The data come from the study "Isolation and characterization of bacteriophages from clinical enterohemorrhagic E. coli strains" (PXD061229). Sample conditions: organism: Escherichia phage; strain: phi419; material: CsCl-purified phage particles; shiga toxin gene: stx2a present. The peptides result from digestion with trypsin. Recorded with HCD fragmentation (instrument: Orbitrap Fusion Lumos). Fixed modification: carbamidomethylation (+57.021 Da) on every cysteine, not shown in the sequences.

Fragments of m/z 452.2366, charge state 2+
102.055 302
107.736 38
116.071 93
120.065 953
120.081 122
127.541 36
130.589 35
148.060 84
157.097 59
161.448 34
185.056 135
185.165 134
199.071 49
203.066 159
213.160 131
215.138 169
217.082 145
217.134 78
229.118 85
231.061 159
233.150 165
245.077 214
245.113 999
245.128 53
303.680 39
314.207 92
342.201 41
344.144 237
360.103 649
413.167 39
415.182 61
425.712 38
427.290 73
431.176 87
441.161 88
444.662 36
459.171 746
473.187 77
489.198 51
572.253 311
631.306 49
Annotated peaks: 120.07: y1+ +T, 233.15: y2+ +L, 231.06: b2+ +DD, 360.10: b3+ +E, 459.17: b4+ +V, 572.25: b5+ +I, 102.06: y1-H2O+, 215.14: y2-H2O+, 314.21: y3-H2O+, 427.29: y4-H2O+, 441.16: b4-H2O+, 203.07: a2+, 431.18: a4+, 185.17: VI-CO internal, 213.16: VI internal, 217.08: DE-CO internal, 229.12: EV internal, 245.08: DE internal, 342.20: EVI internal, 344.14: DEV internal
First choice: DDEVIVLT
Confidence: high
Theoretical neutral mass: 902.4597 Da
Error: -1.1 ppm
Matched intensity: 69%
Backbone bonds with an ion: 6 of 7
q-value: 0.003
Specificity: one end was not made by the enzyme
Order taken from the database: none